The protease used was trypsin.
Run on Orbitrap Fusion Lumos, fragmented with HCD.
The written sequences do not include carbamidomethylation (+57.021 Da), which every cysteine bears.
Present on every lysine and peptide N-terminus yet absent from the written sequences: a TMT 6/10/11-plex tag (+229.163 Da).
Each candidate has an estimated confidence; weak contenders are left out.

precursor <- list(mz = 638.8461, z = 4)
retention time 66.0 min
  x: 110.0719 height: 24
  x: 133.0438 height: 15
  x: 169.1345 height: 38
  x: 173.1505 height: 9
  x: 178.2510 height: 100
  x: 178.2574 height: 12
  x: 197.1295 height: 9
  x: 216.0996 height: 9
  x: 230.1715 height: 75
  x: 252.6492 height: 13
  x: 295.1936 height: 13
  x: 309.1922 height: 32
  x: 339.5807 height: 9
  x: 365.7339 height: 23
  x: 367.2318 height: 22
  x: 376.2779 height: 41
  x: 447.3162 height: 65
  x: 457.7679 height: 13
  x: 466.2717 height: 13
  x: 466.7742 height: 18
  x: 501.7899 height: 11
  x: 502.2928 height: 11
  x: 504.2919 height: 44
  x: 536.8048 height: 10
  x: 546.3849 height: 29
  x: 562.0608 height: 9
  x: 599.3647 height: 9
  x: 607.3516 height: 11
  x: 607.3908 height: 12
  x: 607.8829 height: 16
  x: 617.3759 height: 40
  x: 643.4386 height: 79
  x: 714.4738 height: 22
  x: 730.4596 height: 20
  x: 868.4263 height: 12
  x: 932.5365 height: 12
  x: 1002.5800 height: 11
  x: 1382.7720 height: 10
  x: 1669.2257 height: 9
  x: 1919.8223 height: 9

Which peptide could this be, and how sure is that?
1. HHIISNASCTTNCLAPVAK, 99%

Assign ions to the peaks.
y4 = 643.4386, whole tag = 230.1715, y2 = 447.3162, b2 = 504.2919, y1 = 376.2779, b3 = 617.3759, int. PV-CO = 169.1345, b3(2+) = 309.1922, y3 = 546.3849, Imm-H = 110.0719, b4(2+) = 365.7339, b1 = 367.2318, y5 = 714.4738, b4 = 730.4596, Imm-C(cam) = 133.0438, b6(2+) = 466.2717, b2(2+) = 252.6492, b7(2+) 13C = 502.2928, b7(2+) = 501.7899, b7 = 1002.5800, int. PV = 197.1295, b3-H2O = 599.3647, int. TN = 216.0996

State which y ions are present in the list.
y1, y2, y3, y4 and y5.